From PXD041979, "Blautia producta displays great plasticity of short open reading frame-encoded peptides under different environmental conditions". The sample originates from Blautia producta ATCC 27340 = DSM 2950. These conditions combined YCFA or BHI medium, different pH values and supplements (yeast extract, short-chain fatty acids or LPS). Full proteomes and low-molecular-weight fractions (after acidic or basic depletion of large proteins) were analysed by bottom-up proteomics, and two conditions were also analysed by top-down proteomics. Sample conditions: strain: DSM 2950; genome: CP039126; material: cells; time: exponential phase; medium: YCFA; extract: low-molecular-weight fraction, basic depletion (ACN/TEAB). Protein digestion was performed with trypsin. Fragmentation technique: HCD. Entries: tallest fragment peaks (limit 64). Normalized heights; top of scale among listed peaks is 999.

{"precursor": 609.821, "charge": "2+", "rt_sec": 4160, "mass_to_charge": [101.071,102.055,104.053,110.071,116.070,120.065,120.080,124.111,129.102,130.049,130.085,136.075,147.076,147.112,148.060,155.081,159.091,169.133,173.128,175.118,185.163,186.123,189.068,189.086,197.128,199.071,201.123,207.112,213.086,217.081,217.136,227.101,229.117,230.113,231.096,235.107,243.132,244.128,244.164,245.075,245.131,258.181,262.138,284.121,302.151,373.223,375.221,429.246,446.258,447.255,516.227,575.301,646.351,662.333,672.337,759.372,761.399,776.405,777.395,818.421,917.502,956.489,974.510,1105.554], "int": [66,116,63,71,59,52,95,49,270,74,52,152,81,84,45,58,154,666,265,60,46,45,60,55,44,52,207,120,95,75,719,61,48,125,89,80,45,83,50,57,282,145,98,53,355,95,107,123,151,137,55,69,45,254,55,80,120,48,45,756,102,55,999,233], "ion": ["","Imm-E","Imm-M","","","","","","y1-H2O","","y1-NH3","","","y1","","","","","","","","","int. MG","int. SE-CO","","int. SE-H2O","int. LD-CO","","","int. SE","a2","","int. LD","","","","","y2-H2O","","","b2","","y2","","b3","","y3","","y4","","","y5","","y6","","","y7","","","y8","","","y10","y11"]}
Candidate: IMGVGVSEALDK (99%)
Modified residues: none | Formula: C52H91N13O18S | Calculated monoisotopic mass: 1217.6326 Da | Protein: DUF5067 domain-containing protein (GXM18_17595, A0ABX6JAJ6) | Measured neutral mass: 1217.627 Da | Order not fixed by the main ion series: none